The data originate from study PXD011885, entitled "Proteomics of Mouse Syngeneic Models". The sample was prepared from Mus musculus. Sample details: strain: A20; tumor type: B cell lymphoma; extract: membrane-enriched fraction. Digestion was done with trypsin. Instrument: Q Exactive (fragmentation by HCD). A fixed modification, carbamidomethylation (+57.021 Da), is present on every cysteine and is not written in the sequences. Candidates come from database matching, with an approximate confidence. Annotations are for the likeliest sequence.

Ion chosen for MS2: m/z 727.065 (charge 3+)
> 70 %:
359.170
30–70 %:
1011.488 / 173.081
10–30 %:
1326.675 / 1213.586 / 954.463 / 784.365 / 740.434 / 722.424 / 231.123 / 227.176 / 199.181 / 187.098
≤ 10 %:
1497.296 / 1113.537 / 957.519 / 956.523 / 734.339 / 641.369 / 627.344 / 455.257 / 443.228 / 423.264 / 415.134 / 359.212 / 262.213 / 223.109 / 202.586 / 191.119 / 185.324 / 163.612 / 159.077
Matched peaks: 1011.49 (y9), 199.18 (a2), 227.18 (b2), 1326.68 (y12), 954.46 (y8), 740.43 (b8), 1213.59 (y11), 722.42 (b8-H2O), 784.37 (y6), 641.37 (b7), 423.26 (y3)
Assignment: ILATGANVILTTGGIDDMYLK [probable]
PTMs: none | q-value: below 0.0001 | Neutral mass: 2178.173 Da | Order not fixed by the main ion series: A3-N7, G14-I15, D16-M18, Y19-K21